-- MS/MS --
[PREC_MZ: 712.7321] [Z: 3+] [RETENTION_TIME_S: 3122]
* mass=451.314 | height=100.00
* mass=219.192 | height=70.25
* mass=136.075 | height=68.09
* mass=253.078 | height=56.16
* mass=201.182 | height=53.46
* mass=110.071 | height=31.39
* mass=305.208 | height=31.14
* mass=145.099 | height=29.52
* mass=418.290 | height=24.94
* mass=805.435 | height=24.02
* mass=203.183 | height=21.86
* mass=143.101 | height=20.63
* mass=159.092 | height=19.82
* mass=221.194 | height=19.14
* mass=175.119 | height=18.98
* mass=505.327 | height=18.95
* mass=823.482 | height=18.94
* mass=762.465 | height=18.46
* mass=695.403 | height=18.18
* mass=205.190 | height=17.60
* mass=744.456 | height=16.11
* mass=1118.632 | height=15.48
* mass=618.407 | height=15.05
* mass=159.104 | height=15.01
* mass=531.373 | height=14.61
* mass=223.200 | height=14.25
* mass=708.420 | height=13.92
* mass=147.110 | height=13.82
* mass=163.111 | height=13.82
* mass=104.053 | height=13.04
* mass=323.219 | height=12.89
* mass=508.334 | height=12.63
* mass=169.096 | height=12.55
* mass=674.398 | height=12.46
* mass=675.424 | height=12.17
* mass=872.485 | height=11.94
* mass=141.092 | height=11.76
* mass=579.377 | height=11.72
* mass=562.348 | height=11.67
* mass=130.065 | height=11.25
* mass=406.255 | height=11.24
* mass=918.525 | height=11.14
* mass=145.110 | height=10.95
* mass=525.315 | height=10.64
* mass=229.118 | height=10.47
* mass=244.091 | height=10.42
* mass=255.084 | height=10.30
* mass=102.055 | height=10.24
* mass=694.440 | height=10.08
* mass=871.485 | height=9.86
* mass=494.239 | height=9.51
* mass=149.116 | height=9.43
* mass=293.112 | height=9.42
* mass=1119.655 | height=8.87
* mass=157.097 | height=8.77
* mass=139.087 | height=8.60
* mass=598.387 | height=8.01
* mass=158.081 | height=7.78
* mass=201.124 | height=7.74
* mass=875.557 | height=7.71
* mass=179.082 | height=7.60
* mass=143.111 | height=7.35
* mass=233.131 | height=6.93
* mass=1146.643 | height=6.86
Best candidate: (+304.21)-TVLGSIQDFYEQK(+304.21)
Match confidence: confident
Modifications: an iTRAQ 8-plex tag on the N-terminus and an iTRAQ 8-plex tag on K13; Precursor mass error: +1.0 ppm; Bonds covered: 11 of 12; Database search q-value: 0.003; From protein: Putative sodium-and chloride-dependent transporter XTRP3 isoform X2 (C7M84_001203, A0A423TUH2); Precursor neutral mass: 2135.174 Da
Marked peaks: [(451.314, "y1"), (579.377, "y2"), (708.420, "y3"), (871.485, "y4"), (406.255, "b1"), (505.327, "b2"), (618.407, "b3"), (675.424, "b4"), (762.465, "b5"), (875.557, "b6"), (1118.632, "b8"), (562.348, "y2-NH3"), (744.456, "b5-H2O"), (102.055, "immonium E"), (136.075, "immonium Y")]

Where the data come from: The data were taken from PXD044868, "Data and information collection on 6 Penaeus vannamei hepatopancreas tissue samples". The sample is from Penaeus vannamei. The sample: material: hepatopancreas; treatment: white spot syndrome virus infection; time: 12 h post infection. The digesting enzyme was trypsin. Acquired on Q Exactive HF.